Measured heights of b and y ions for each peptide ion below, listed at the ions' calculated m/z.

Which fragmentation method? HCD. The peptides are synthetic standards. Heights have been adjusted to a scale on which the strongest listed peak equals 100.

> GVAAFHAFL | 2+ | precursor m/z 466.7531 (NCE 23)
132.102 | 17.4 "y1+"
157.097 | 62.8 "b2+"
228.134 | 25.1 "b3+"
279.170 | 4.9 "y2+"
299.171 | 6.0 "b4+"
327.672 | 0.5 "b7++"
350.207 | 0.7 "y3+"
353.190 | 0.7 "y6++"
388.708 | 19.8 "y7++"
401.206 | 1.0 "b8++"
438.242 | 1.9 "y8++"
446.240 | 0.5 "b5+"
487.266 | 9.2 "y4+"
583.299 | 1.6 "b6+"
634.335 | 20.7 "y5+"
654.336 | 5.7 "b7+"
705.372 | 26.8 "y6+"
776.409 | 100.0 "y7+"
801.404 | 13.2 "b8+"

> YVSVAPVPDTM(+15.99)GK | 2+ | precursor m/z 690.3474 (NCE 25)
147.113 | 0.3 "y1+"
204.134 | 0.5 "y2+"
263.139 | 20.3 "b2+"
332.652 | 0.3 "y6++"
350.171 | 10.4 "b3+"
351.170 | 1.8 "y3+"
382.186 | 0.2 "y7++"
430.713 | 8.8 "y8++"
449.239 | 5.1 "b4+"
452.217 | 3.0 "y4+"
466.231 | 8.5 "y9++"
520.277 | 13.9 "b5+"
559.282 | 2.2 "y11++"
567.244 | 0.4 "y5+"
608.816 | 0.5 "y12++"
617.329 | 0.9 "b6+"
664.297 | 25.0 "y6+"
716.398 | 1.7 "b7+"
763.365 | 2.1 "y7+"
860.418 | 100.0 "y8+"
931.455 | 33.6 "y9+"
1030.524 | 5.4 "y10+"
1117.556 | 21.7 "y11+"
1216.624 | 0.4 "y12+"

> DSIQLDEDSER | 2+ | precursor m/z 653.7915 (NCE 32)
175.119 | 17.3 "y1+"
203.066 | 10.8 "b2+"
316.150 | 12.5 "b3+"
391.194 | 22.2 "y3+"
444.209 | 9.6 "b4+"
506.221 | 16.6 "y4+"
635.263 | 25.6 "y5+"
750.290 | 83.9 "y6+"
863.374 | 100.0 "y7+"
991.433 | 68.2 "y8+"
1104.517 | 5.1 "y9+"